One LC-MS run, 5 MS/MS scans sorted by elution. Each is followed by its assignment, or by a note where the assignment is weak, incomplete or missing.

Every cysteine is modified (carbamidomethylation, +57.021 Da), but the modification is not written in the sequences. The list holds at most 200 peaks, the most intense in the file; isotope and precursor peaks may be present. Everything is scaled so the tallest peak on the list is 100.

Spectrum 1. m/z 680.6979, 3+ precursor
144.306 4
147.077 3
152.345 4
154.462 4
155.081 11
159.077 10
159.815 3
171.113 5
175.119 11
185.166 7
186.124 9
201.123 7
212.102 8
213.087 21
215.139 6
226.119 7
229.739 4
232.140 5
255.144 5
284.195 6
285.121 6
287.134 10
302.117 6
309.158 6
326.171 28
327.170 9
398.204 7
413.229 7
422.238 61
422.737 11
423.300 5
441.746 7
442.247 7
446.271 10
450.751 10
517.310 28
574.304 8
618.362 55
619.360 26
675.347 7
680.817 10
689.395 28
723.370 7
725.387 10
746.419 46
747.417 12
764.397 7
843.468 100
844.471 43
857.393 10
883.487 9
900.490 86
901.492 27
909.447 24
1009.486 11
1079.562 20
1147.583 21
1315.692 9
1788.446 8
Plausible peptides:
1) TGQPDLLGSGTLGPGATATLGR (99%)
Elemental formula: C86H146N26O31 | Monoisotopic mass: 2039.0647 Da | Error: +3.5 ppm | Share of listed intensity explained: 78% | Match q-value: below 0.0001
Marked peaks: 155.081 [internal-GP], 159.077 [b2], 171.113 [internal-LG], 175.119 [y1], 212.102 [internal-GPG], 213.087 [internal-PD], 215.139 [internal-TL], 226.119 [internal-QP], 232.140 [y2], 284.195 [internal-LLG], 287.134 [b3], 326.171 [internal-PDL], 398.204 [internal-PGATA], 413.229 [y9-H2O²⁺], 422.238 [y9²⁺], 422.737 [y9²⁺ 13C], 441.746 [y10-H2O²⁺], 442.247 [y10-H2O²⁺ 13C], 446.271 [y4], 450.751 [y10²⁺], 517.310 [y5], 618.362 [y6], 619.360 [y6 13C], 689.395 [y7], 725.387 [b7], 746.419 [y8], 747.417 [y8 13C], 764.397 [b8-H2O], 843.468 [y9], 844.471 [y9 13C], 900.490 [y10], 901.492 [y10 13C], 1009.486 [b11-H2O], 1315.692 [y15]

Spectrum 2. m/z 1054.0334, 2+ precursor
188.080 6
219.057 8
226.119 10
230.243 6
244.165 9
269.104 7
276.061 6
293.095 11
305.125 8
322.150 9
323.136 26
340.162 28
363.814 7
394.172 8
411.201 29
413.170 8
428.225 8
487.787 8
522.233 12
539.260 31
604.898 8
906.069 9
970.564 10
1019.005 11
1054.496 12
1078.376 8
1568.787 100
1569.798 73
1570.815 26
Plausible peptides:
1) NPQAQPGEEWLQVDLGTPK (90%)
Elemental formula: C93H143N25O31 | Monoisotopic mass: 2106.0382 Da | Error: +6.7 ppm | Share of listed intensity explained: 75% | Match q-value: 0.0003
Marked peaks: 226.119 [internal-PQ], 244.165 [y2], 322.150 [b3-H2O], 323.136 [b3-NH3], 340.162 [b3], 394.172 [b4-NH3], 411.201 [b4], 413.170 [internal-PGEE], 522.233 [b5-NH3], 539.260 [b5], 970.564 [y9], 1568.787 [y14], 1569.798 [y14 13C], 1570.815 [y14 13C2]

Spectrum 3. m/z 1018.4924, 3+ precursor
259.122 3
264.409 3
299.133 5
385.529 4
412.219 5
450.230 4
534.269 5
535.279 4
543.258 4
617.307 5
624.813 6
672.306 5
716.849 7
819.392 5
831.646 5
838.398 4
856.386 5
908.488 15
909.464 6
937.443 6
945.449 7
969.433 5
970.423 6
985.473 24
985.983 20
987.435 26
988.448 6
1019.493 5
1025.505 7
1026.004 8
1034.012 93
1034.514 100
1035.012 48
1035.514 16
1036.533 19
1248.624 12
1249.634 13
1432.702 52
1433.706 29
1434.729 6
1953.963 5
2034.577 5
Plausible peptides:
1) ESLDPSNLMPPPNQTPSPDQPFTLSTSR (90%)
Elemental formula: C131H205N35O47S | Monoisotopic mass: 3052.4448 Da | Error: +3.5 ppm | Share of listed intensity explained: 87% | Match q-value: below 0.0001
Marked peaks: 299.133 [internal-PSN], 412.219 [internal-PSNL], 450.230 [y4], 534.269 [internal-PPPNQ], 543.258 [internal-PSNLM], 624.813 [y11²⁺], 716.849 [y13²⁺], 838.398 [b8-H2O], 856.386 [b8], 908.488 [y8], 969.433 [b9-H2O], 970.423 [b9-NH3], 985.473 [y18²⁺], 985.983 [y18²⁺ 13C], 987.435 [b9], 1025.505 [y19-NH3²⁺], 1026.004 [y19-NH3²⁺ 13C], 1034.012 [y19²⁺], 1034.514 [y19²⁺ 13C], 1035.012 [y19²⁺ 13C2], 1035.514 [y19²⁺ 13C3], 1036.533 [y9], 1248.624 [y11], 1249.634 [y11 13C], 1432.702 [y13], 1433.706 [y13 13C]

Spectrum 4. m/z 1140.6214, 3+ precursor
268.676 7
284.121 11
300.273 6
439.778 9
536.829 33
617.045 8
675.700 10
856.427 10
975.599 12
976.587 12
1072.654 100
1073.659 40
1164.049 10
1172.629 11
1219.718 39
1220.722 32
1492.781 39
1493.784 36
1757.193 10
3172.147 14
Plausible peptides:
1) SLSALHSAGGSAGPSVLPGEPAASVFPPPPVPLLSR (60%)
2) something else (40%)
Marked peaks: 439.778 [y8²⁺], 536.829 [y10²⁺], 975.599 [y9], 1072.654 [y10], 1073.659 [y10 13C], 1219.718 [y11], 1220.722 [y11 13C], 1492.781 [b17], 1493.784 [b17 13C]

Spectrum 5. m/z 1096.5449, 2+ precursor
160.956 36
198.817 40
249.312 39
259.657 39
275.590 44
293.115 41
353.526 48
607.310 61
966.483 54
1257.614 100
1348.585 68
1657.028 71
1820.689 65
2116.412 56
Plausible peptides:
1) YEEVMAVLGSFPYVTMDIK (60%)
2) something else (40%)
Marked peaks: 293.115 [b2], 607.310 [y5], 966.483 [y8], 1257.614 [y11]

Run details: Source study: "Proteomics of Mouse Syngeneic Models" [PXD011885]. In terms of species, the sample is from Mus musculus. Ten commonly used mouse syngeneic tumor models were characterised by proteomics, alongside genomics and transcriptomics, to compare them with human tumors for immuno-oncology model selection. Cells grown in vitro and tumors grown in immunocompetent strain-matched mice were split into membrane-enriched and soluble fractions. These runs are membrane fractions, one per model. Lysis in 100 mM sodium carbonate; 20,000 g pellet as membrane fraction solubilised in RIPA; FASP digestion with trypsin/LysC; nano-LC C18 EASY-Spray column on Q Exactive, label-free (LFQ). The sample: strain: LLCsr; tumor type: lung cancer; extract: membrane-enriched fraction. Peptides were generated by digestion with trypsin. Instrument and fragmentation method: Q Exactive, HCD.